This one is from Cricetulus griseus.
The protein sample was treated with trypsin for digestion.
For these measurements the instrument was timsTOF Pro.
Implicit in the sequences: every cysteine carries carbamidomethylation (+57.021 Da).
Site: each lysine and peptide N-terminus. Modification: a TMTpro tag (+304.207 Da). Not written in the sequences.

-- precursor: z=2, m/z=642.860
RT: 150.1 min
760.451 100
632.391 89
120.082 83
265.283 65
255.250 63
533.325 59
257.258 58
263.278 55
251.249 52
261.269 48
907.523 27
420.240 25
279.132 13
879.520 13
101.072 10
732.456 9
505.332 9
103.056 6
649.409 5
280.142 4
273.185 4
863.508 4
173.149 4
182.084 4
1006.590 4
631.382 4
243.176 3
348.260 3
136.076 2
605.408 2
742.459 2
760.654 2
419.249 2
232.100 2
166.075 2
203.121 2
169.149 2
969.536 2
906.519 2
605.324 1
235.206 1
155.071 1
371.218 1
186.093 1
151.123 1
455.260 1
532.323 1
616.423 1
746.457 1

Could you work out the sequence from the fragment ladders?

The neutral mass calculated from the precursor m/z 642.860 and charge 2+ is 1283.705 Da.

Beginning at a proton (1.007), read the b ions from the N-terminus:
b1 420.240: +419.233 = D with the terminal +304.21
b2 533.325: +113.085 = L/I
b3 632.391: +99.066 = V
b4 760.451: +128.060 = Q
b5 907.523: +147.072 = F
b6 1006.590: +99.067 = V
End of the b ladder to MH+ - H2O: 260.11 = possibly L/I + M(+15.99), or P + Y

What the steps support is DLVQFV[260.11 Da]; they leave the rest open. Mass does not tell L from I, so L stands for either.

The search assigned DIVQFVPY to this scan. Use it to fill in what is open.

PY weighs 260.116, for the gap of 260.11.
The peptide's calculated mass is 1283.709 Da.

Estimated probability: 98%
Marked peaks:
182.084 y1
279.132 y2
420.240 b1
533.325 b2
632.391 b3
760.451 b4
907.523 b5
1006.590 b6
505.332 a2
732.456 a4
879.520 a5
101.072 imm. Q
120.082 imm. F
136.076 imm. Y